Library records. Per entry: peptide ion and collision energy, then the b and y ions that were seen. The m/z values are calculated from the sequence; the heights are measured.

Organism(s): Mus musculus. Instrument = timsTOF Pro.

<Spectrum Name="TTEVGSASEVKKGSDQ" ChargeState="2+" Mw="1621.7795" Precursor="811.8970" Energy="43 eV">
<moz>406.1569 961.4473 488.2351 1048.5270 662.3468 534.2518 890.4578 862.3788 431.2137 646.3043 977.4898 733.3363 332.1452 761.4152</moz>
<intensity>1.00 0.95 0.94 0.89 0.84 0.73 0.72 0.67 0.62 0.61 0.61 0.60 0.47 0.32</intensity>
<ion>"y4" "b10" "b5" "y10" "y6" "y5" "y8" "b9" "b4" "b7" "y9" "b8" "b3" "y7"</ion>
</Spectrum>

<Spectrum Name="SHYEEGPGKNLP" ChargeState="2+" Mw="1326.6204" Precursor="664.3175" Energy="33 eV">
<moz>646.2467 985.4374 471.2926 682.3882 388.1616 940.4734 625.3668 517.2042 811.4308 1099.4803 1103.5367 703.2682 857.3424</moz>
<intensity>1.00 0.98 0.73 0.65 0.64 0.60 0.56 0.52 0.46 0.40 0.39 0.34 0.10</intensity>
<ion>"b5" "b9" "y4" "y7" "b3" "y9" "y6" "b4" "y8" "b10" "y10" "b6" "b8"</ion>
</Spectrum>

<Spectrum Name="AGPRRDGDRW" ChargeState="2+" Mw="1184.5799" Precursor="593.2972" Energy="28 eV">
<moz>825.3962 653.3478 538.3209 648.2736 361.1983 533.2466 710.3693</moz>
<intensity>1.00 0.98 0.96 0.91 0.80 0.63 0.46</intensity>
<ion>"b8" "b6" "b5" "y5" "y2" "y4" "b7"</ion>
</Spectrum>

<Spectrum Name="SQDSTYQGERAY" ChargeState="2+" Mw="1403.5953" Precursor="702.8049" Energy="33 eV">
<moz>331.1248 595.2834 886.4053 723.3420 810.3264 987.4531 1074.4851</moz>
<intensity>1.00 0.66 0.56 0.52 0.27 0.26 0.23</intensity>
<ion>"b3" "y5" "y7" "y6" "b7" "y8" "y9"</ion>
</Spectrum>

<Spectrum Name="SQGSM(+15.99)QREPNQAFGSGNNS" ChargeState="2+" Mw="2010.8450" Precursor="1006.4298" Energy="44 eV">
<moz>334.1357 920.3890 507.1868 478.1892 682.2791 391.1572 535.2107 635.2454 791.3464 1092.4705 753.3162 1017.4418 881.3748 995.4177</moz>
<intensity>1.00 0.93 0.82 0.76 0.73 0.71 0.71 0.65 0.56 0.54 0.46 0.40 0.33 0.31</intensity>
<ion>"y3" "b8" "b5" "y5" "y7" "y4" "y6" "b6" "b7" "y11" "y8" "b9" "y9" "y10"</ion>
</Spectrum>

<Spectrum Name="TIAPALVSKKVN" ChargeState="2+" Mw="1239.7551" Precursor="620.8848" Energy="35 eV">
<moz>955.5935 674.4196 575.3511 488.3191 858.5407 787.5036 1026.6306 567.3501 1009.6404 383.2289 666.4185 360.2242 454.2660</moz>
<intensity>1.00 0.88 0.68 0.62 0.58 0.54 0.39 0.35 0.35 0.33 0.33 0.28 0.07</intensity>
<ion>"y9" "y6" "y5" "y4" "y8" "y7" "y10" "b6" "b10" "b4" "b7" "y3" "b5"</ion>
</Spectrum>

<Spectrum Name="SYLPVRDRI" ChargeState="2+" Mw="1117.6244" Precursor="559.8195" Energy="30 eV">
<moz>560.3079 364.1867 559.3311 831.4359 868.5363 403.2299 461.2395 755.4523 716.4090</moz>
<intensity>1.00 0.27 0.17 0.17 0.15 0.15 0.14 0.14 0.07</intensity>
<ion>"b5" "b3" "y4" "b7" "y7" "y3" "b4" "y6" "b6"</ion>
</Spectrum>

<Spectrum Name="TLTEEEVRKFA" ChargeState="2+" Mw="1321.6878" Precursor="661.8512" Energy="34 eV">
<moz>574.2719 878.4730 365.2183 958.4840 445.2293 749.4304 1007.5156 620.3879 1086.5790</moz>
<intensity>1.00 0.77 0.69 0.68 0.57 0.57 0.35 0.27 0.26</intensity>
<ion>"b5" "y7" "y3" "b8" "b4" "y6" "y8" "y5" "b9"</ion>
</Spectrum>

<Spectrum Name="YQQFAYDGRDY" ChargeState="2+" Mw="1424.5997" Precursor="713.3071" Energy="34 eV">
<moz>567.2562 859.3581 510.2307 801.3566 420.1878 788.3210 625.2576 1006.4265 638.2933</moz>
<intensity>1.00 0.86 0.71 0.69 0.64 0.58 0.48 0.46 0.33</intensity>
<ion>"b4" "y7" "y4" "b6" "b3" "y6" "y5" "y8" "b5"</ion>
</Spectrum>

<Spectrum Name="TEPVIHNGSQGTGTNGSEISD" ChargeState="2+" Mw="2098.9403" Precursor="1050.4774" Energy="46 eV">
<moz>463.2035 328.1503 980.4167 721.2999 677.3617 550.2355 935.4581 879.3690 540.3028 607.2570 1063.5167 848.4261 1037.4382 427.2187 334.1609 791.4046</moz>
<intensity>1.00 0.85 0.85 0.78 0.70 0.65 0.64 0.53 0.51 0.51 0.46 0.27 0.25 0.23 0.20 0.17</intensity>
<ion>"y4" "b3" "y10" "y7" "b6" "y5" "b9" "y9" "b5" "y6" "b10" "b8" "y11" "b4" "y3" "b7"</ion>
</Spectrum>

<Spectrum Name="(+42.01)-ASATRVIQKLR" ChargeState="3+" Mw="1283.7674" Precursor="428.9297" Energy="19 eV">
<moz>586.3671 542.8511 507.3326 555.8351 544.3566 741.4254 416.2980 628.3413</moz>
<intensity>1.00 0.54 0.31 0.25 0.23 0.20 0.19 0.17</intensity>
<ion>"y10++" "y9++" "y8++" "b10++" "y4" "b7" "y3" "b6"</ion>
</Spectrum>

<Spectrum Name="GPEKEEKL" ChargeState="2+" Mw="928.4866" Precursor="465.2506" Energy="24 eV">
<moz>798.3992 775.4196 670.3043 412.2191 518.2820 646.3770 389.2395 541.2617</moz>
<intensity>1.00 0.73 0.71 0.62 0.60 0.54 0.49 0.42</intensity>
<ion>"b7" "y6" "b6" "b4" "y4" "y5" "y3" "b5"</ion>
</Spectrum>